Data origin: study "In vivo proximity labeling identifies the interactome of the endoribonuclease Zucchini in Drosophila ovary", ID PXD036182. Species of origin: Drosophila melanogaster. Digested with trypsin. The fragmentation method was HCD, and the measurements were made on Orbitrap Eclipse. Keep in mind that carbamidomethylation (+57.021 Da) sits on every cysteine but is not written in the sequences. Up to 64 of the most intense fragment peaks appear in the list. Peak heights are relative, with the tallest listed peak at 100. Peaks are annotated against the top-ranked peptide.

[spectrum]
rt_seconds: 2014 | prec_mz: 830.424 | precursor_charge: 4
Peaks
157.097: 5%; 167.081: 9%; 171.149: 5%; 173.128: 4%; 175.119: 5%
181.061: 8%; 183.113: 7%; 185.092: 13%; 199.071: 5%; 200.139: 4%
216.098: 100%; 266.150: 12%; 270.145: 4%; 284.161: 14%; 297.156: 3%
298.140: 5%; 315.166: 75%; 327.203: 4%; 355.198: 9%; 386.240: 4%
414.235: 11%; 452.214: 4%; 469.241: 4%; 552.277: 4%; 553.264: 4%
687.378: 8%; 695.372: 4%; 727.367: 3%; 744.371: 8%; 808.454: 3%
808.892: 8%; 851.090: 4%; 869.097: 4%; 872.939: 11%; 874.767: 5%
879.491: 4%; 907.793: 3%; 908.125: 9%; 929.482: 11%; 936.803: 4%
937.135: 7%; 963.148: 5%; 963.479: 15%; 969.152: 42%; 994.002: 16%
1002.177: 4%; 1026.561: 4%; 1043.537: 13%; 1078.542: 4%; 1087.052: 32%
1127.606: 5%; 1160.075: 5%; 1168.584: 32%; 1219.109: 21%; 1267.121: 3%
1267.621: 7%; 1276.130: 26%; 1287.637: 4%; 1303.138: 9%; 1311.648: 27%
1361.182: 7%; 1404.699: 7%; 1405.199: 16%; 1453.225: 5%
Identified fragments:
  157.097 PS-CO internal
  167.081 PS-H2O internal
  175.119 y1
  185.092 PS internal
  199.071 b2-NH3
  216.098 b2
  266.150 VPS-H2O internal
  284.161 VPS internal
  297.156 b3-H2O
  298.140 b3-NH3
  315.166 b3
  327.203 QVV internal
  355.198 PSVA internal
  386.240 a4
  414.235 b4
  469.241 PSVAN internal
  687.378 y6
  744.371 y13 2+
  808.892 y14 2+
  851.090 y22 3+
  872.939 y15 2+
  874.767 y23 3+
  907.793 y24 3+
  908.125 y24 3+ M+1
  929.482 y16 2+
  936.803 y25 3+
  937.135 y25 3+ M+1
  969.152 y26 3+
  994.002 y17 2+
  1002.177 y27 3+
  1043.537 y18 2+
  1078.542 y19-NH3 2+
  1087.052 y19 2+
  1160.075 y20-NH3 2+
  1168.584 y20 2+
  1219.109 y21 2+
  1267.121 y22-H2O 2+
  1267.621 y22-NH3 2+
  1276.130 y22 2+
  1303.138 y23-NH3 2+
  1311.648 y23 2+
  1361.182 y24 2+
  1404.699 y25 2+
  1405.199 y25 2+ M+1
  1453.225 y26 2+
Rank 1: SQVVPSVANTYSVEIKESAWQRGDEVVANR (99%)
PTMs: none; Calculated monoisotopic mass: 3317.6640 Da; Explained intensity: 87%; Backbone bonds with an ion: 18 of 29; Protein's organism: Drosophila melanogaster; Observed mass: 3317.667 Da
Likely interfering peptide: EATACTFALAYGSAVK, 2+, precursor 830.41. Ions: y7 695.372, y8 808.454, y9 879.491, y10 1026.561, y11 1127.606, y12 1287.637